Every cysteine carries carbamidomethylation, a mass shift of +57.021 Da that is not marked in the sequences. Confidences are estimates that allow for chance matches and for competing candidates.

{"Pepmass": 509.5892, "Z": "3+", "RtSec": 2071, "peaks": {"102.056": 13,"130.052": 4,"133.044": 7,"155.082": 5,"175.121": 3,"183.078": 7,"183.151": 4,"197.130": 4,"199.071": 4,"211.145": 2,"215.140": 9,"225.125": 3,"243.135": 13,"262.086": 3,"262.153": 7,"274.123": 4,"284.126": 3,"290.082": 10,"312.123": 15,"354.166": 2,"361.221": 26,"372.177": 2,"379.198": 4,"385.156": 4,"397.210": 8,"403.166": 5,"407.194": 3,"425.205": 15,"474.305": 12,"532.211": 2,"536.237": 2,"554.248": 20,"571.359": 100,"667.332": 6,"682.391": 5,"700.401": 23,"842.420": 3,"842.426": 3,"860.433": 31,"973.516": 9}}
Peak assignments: 175.12 (y1), 262.15 (y2), 361.22 (y3), 474.31 (y4), 571.36 (y5), 700.40 (y6), 860.43 (y7), 973.52 (y8), 183.08 (b2), 312.12 (b3), 425.21 (b4), 554.25 (b5), 667.33 (b6), 682.39 (y6-H2O), 842.42 (y7-H2O), 407.19 (b4-H2O), 536.24 (b5-H2O), 155.08 (a2), 284.13 (a3), 397.21 (a4), 183.15 (int PI-CO), 211.15 (int PI), 215.14 (int EL-CO), 225.13 (int EL-H2O), 243.14 (int EL), 262.09 (int CE-CO), 274.12 (int IC), 290.08 (int CE), 354.17 (int ELE-H2O), 372.18 (int ELE), 385.16 (int EIC-H2O), 403.17 (int EIC), 532.21 (int EICE), 102.06 (imm(E)), 133.04 (imm(C(cam)))
Peptide candidates:
1) (-17.03)-QAELEICEPIVSR (confident, 99%)
Chemical formula: C65H107N17O23S
Calculated monoisotopic mass: 1525.7446 Da
Explained intensity: 95%
Neutral mass: 1525.746 Da
Order not shown by the fragments: Q1-A2

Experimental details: Material from Cucumis melo var. momordica was analysed. Recorded for this sample: material: phloem sap extracellular vesicles. Proteins were proteolysed with trypsin. The peptides were measured on TripleTOF 5600.